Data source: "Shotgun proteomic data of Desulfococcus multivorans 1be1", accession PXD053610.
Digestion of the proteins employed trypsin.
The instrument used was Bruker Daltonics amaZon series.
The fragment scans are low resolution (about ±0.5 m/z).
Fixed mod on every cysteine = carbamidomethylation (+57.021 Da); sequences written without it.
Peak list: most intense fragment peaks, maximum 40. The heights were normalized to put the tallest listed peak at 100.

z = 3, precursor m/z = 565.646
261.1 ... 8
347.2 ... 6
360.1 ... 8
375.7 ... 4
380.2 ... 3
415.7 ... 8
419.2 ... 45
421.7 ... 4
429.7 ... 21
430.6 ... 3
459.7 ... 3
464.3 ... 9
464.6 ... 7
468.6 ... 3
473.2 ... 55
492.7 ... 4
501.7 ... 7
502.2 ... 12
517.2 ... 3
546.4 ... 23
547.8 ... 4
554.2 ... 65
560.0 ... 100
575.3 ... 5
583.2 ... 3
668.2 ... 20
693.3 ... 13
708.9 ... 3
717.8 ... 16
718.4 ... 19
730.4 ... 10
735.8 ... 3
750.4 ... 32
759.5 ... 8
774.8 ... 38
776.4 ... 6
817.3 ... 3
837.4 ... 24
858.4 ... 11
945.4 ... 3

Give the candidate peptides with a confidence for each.
KPFVATDVSGFWVNK (confidence 99%)

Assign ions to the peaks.
261.1 [y2]; 360.1 [y3]; 546.4 [y4]; 693.3 [y5]; 347.2 [y5++]; 750.4 [y6]; 375.7 [y6++]; 837.4 [y7]; 419.2 [y7++]; 759.5 [b7]; 380.2 [b7++]; 858.4 [b8]; 429.7 [b8++]; 945.4 [b9]; 473.2 [b9++]; 502.2 [b10++]; 575.3 [b11++]; 668.2 [b12++]; 718.4 [b13++]; 774.8 [b14++]; 459.7 [y8-H2O++]; 517.2 [y9-H2O++]; 464.3 [b9-H2O++]; 492.7 [b10-H2O++]; 708.9 [b13-H2O++]; 560.0 [prec-H2O+++]

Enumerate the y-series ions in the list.
y2, y3, y4, y5, y6 and y7.